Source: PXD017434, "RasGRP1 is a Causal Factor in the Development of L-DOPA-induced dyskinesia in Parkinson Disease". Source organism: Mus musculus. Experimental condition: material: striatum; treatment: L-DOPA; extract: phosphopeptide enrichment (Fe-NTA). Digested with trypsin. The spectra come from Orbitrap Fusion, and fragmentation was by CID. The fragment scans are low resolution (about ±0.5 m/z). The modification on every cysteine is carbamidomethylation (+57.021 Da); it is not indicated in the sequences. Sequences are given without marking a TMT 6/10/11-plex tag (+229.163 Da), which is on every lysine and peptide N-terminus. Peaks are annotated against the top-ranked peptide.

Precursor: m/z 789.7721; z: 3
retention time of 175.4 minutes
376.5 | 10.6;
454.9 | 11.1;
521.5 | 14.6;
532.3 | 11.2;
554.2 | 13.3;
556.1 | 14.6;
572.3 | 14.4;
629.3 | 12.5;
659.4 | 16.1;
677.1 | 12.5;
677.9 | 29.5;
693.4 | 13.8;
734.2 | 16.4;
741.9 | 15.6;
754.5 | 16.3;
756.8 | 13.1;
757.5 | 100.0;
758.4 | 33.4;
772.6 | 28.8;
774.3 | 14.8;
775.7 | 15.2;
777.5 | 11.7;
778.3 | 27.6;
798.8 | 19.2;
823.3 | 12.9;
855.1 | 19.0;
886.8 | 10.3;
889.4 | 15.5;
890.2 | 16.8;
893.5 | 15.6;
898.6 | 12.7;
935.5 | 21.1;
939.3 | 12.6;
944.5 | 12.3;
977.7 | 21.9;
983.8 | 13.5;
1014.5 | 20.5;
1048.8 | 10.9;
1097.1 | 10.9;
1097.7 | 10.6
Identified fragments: 554.2 is y6-H2O+, 572.3 is y6+, 659.4 is y7+, 677.9 is b8++, 741.9 is b9++, 754.5 is y8-H2O+, 757.5 is precursor-H3PO4+++, 772.6 is y8+, 798.8 is b10++ or y16-H3PO4++, 855.1 is b11++, 898.6 is b12++, 977.7 is b14++, 1097.1 is b17++
Peptide: SKSEAS[+79.9663]LLQLLSGTPAAR, about even, 40% / SKS[+79.9663]EASLLQLLSGTPAAR, less likely, 30% / S[+79.9663]KSEASLLQLLSGTPAAR, less likely, 10% / SKSEASLLQLLSGT[+79.9663]PAAR, less likely, 5%
The fragments leave the site open.
Source protein: Pleckstrin homology domain-containing family G member 5 (Plekhg5, Q66T02)
Residues: 936-953
Measured neutral mass: 2366.294 Da